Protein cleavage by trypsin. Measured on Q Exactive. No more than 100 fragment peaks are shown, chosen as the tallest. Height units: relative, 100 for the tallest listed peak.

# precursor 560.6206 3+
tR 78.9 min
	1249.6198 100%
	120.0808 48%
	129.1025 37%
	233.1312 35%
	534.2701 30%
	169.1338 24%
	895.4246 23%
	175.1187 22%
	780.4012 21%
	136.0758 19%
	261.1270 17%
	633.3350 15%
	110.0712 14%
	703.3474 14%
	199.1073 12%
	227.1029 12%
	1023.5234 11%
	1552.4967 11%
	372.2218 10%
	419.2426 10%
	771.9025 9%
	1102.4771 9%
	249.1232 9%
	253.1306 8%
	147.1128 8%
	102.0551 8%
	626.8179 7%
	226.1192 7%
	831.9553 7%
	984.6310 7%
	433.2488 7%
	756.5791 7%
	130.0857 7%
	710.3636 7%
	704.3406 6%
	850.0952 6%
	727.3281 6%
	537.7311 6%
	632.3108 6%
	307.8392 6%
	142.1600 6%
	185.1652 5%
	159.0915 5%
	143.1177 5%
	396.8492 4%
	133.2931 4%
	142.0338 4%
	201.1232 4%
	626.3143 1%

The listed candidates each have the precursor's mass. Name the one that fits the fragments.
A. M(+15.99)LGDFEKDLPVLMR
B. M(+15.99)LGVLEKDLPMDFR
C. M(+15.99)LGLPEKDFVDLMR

Option: C; peptide: M(+15.99)LGLPEKDFVDLMR. Matched b and y ions: 4 for A, 3 for B and 10 for C.

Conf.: almost certain
What each peak is:
y(10)+ 1249.6198
imm(F) 120.0808
a(2)+ 233.1312
y(4)+ 534.2701
y(7)+ 895.4246
y(1)+ 175.1187
y(6)+ 780.4012
b(2)+ 261.1270
y(5)+ 633.3350
internal PE-CO 199.1073
internal PE 227.1029
y(8)+ 1023.5234
y(3)+ 419.2426
imm(E) 102.0551
y(12)++ 710.3636